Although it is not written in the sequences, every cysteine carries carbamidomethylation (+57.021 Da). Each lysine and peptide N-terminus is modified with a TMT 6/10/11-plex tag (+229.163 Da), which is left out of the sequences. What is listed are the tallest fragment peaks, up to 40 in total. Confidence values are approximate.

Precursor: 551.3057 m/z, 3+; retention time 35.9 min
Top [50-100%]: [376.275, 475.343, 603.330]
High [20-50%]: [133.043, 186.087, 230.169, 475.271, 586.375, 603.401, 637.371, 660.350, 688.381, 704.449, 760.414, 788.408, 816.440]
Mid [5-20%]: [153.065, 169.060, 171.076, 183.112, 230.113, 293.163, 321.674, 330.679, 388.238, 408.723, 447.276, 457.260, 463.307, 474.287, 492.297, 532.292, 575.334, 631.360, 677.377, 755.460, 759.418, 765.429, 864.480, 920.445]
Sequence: QSSVGAGAGASSSK
Chance of being right: 99%
PTMs: only the fixed ones | Formula: C62[13C]8H120N18[15N]2O25 | Intensity explained: 31% | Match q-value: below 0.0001 | Residues whose order the peaks leave open: Q1-S3, G9-A10
Identified fragments:
| m/z | ion |
|---|---|
| 376.28 | y1 |
| 463.31 | y2 |
| 637.37 | y4 |
| 765.43 | y6 |
| 532.29 | b3 |
| 631.36 | b4 |
| 688.38 | b5 |
| 759.42 | b6 |
| 816.44 | b7 |
| 186.09 | internal GAG |
| 230.17 | cleaved tag |

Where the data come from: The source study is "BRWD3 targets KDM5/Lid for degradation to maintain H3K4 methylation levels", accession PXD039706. This sample is of Drosophila melanogaster origin. The peptides result from digestion with trypsin. Mass spectrometer Orbitrap Fusion, fragmentation HCD.